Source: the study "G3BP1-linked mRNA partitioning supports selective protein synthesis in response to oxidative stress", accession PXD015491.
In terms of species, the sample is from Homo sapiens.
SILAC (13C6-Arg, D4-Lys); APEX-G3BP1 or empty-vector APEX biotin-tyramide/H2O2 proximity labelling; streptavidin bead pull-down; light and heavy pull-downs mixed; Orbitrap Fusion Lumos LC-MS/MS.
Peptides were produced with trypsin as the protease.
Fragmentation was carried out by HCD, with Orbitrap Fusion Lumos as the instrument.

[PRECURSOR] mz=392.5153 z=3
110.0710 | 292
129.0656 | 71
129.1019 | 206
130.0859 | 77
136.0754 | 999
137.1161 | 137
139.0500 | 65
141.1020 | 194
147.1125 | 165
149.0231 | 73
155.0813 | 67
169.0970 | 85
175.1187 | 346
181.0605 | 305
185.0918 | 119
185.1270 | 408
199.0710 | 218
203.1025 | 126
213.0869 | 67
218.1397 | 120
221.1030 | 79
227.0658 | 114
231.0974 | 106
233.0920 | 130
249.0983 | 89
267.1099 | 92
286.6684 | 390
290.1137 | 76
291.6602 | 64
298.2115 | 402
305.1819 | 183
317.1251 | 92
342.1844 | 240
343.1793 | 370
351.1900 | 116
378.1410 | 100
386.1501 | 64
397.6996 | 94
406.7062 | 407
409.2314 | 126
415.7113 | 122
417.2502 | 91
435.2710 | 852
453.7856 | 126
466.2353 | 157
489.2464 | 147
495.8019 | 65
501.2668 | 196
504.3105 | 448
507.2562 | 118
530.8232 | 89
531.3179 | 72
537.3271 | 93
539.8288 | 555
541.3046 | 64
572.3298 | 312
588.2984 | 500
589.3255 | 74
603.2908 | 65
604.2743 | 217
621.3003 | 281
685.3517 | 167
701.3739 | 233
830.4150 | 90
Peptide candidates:
#1 EDTEEHHLR[Label:13C(6)15N(4)] - 99%
Elemental formula: C41[13C]6H72N12[15N]4O19
Mass error: -0.1 ppm
Bond coverage: 7 of 8
Neutral mass: 1174.524 Da
Residues the ladder does not order: E1-D2
Interpreted peaks:
185.1270 → y1
298.2115 → y2
435.2710 → y3
218.1397 → y3²⁺
572.3298 → y4
286.6684 → y4²⁺
701.3739 → y5
351.1900 → y5²⁺
830.4150 → y6
415.7113 → y6²⁺
466.2353 → y7²⁺
342.1844 → y5-H2O²⁺
406.7062 → y6-H2O²⁺
227.0658 → b2-H2O
110.0710 → immonium H